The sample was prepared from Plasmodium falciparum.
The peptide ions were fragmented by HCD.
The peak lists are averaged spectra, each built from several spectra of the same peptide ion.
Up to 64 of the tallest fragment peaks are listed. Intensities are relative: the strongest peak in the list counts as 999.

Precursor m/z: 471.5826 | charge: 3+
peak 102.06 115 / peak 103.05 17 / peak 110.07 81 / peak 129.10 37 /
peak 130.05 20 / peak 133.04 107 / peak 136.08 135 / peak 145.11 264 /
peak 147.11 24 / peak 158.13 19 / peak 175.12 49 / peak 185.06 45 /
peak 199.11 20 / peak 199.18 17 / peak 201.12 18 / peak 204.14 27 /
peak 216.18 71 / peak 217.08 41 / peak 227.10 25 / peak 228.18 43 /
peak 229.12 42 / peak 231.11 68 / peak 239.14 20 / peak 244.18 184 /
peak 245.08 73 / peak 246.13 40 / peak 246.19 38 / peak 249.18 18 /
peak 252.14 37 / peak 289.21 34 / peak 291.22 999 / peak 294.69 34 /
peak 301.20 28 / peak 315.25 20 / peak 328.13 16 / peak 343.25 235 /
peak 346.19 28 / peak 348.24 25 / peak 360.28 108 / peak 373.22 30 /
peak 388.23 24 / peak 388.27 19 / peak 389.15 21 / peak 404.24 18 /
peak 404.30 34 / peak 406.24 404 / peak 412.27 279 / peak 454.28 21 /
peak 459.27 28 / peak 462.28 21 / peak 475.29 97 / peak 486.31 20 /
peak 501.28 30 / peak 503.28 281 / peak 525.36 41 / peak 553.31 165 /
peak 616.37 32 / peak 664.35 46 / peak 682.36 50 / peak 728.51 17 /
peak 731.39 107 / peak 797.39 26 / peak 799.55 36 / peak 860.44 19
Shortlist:
1. [+144.1021]-VVC[+57.0215]IDEFDK[+144.1021], probability 0.99
Modified residues: an iTRAQ 4-plex tag on the N-terminus, carbamidomethylation on C3 and an iTRAQ 4-plex tag on K9
Theoretical neutral mass: 1411.7261 Da
Matched intensity: 68%
Stretches of unproven order: none
Fragment annotation:
peak 102.06 115 "E immonium" / peak 103.05 17 "?" / peak 110.07 81 "?" / peak 129.10 37 "?" /
peak 130.05 20 "?" / peak 133.04 107 "C(cam) immonium" / peak 136.08 135 "?" / peak 145.11 264 "tag ion" /
peak 147.11 24 "?" / peak 158.13 19 "?" / peak 175.12 49 "?" / peak 185.06 45 "?" /
peak 199.11 20 "?" / peak 199.18 17 "?" / peak 201.12 18 "int ID-CO" / peak 204.14 27 "?" /
peak 216.18 71 "a1+" / peak 217.08 41 "int DE-CO" / peak 227.10 25 "?" / peak 228.18 43 "?" /
peak 229.12 42 "int ID" / peak 231.11 68 "?" / peak 239.14 20 "?" / peak 244.18 184 "b1+" /
peak 245.08 73 "int DE" / peak 246.13 40 "?" / peak 246.19 38 "?" / peak 249.18 18 "?" /
peak 252.14 37 "?" / peak 289.21 34 "?" / peak 291.22 999 "y1+" / peak 294.69 34 "?" /
peak 301.20 28 "?" / peak 315.25 20 "a2+" / peak 328.13 16 "?" / peak 343.25 235 "b2+" /
peak 346.19 28 "?" / peak 348.24 25 "?" / peak 360.28 108 "?" / peak 373.22 30 "?" /
peak 388.23 24 "y2-H2O+" / peak 388.27 19 "?" / peak 389.15 21 "int C[+57.0215]ID" / peak 404.24 18 "?" /
peak 404.30 34 "?" / peak 406.24 404 "y2+" / peak 412.27 279 "?" / peak 454.28 21 "?" /
peak 459.27 28 "?" / peak 462.28 21 "?" / peak 475.29 97 "a3+" / peak 486.31 20 "?" /
peak 501.28 30 "?" / peak 503.28 281 "b3+" / peak 525.36 41 "?" / peak 553.31 165 "y3+" /
peak 616.37 32 "b4+" / peak 664.35 46 "y4-H2O+" / peak 682.36 50 "y4+" / peak 728.51 17 "?" /
peak 731.39 107 "b5+" / peak 797.39 26 "y5+" / peak 799.55 36 "?" / peak 860.44 19 "b6+"